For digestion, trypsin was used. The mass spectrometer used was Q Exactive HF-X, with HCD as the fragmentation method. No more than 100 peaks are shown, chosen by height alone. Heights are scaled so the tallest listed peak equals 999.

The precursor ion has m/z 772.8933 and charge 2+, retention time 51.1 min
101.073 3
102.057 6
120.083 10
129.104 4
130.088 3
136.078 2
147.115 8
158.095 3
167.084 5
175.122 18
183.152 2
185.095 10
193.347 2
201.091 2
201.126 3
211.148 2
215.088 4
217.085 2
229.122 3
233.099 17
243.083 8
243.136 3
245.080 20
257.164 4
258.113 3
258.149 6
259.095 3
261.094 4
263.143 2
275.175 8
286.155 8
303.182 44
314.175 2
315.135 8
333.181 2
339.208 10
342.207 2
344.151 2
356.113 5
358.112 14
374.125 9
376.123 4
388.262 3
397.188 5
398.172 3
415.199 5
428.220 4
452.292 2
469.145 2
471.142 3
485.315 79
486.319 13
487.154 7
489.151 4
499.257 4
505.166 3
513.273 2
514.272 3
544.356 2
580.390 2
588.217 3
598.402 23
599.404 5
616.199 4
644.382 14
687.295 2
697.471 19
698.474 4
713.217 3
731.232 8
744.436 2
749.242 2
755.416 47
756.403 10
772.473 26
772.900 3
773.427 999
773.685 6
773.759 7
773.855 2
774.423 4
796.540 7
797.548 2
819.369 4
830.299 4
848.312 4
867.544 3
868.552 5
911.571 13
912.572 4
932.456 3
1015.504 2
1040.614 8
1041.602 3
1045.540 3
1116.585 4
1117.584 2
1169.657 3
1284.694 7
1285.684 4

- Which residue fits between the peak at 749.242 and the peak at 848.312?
  The gap equals 99.070 and corresponds to valine (V), which has a residue mass of 99.068.

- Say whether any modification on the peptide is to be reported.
  None.

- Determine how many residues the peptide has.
  Length: 13 residues.

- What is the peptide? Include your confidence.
  1. EMDEEDVVLPLQK (prob. 0.99)

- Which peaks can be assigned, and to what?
  101.073 imm. Q; 102.057 a1; 129.104 y1-H2O; 130.088 y1-NH3; 147.115 y1; 183.152 internal LP-CO; 211.148 internal LP; 217.085 internal DE-CO; 233.099 a2; 243.083 b2-H2O; 245.080 internal DE; 257.164 y2-H2O; 258.149 y2-NH3; 259.095 internal EE; 261.094 b2; 275.175 y2; 314.175 internal DVV; 339.208 internal PLQ; 344.151 internal EDV; 356.113 internal DEE-H2O; 358.112 b3-H2O; 374.125 internal DEE; 376.123 b3; 388.262 y3; 452.292 internal LPLQ; 485.315 y4; 486.319 y4 M+1; 487.154 b4-H2O; 489.151 internal DEED; 505.166 b4; 598.402 y5; 599.404 y5 M+1; 616.199 b5-H2O; 697.471 y6; 698.474 y6 M+1; 731.232 b6-H2O; 749.242 b6; 796.540 y7; 797.548 y7 M+1; 830.299 b7-H2O; 848.312 b7; 911.571 y8; 912.572 y8 M+1; 1040.614 y9; 1169.657 y10; 1284.694 y11

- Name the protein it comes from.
  Stage 0 sporulation protein (CNY62_06090, A0A1D2JYR3, Brochothrix thermosphacta), residues 50 to 62; it is shared, with other genes numbering 1.

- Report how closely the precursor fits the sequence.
  The calculated value is m/z 772.8793, and the resulting error is +18.2 ppm.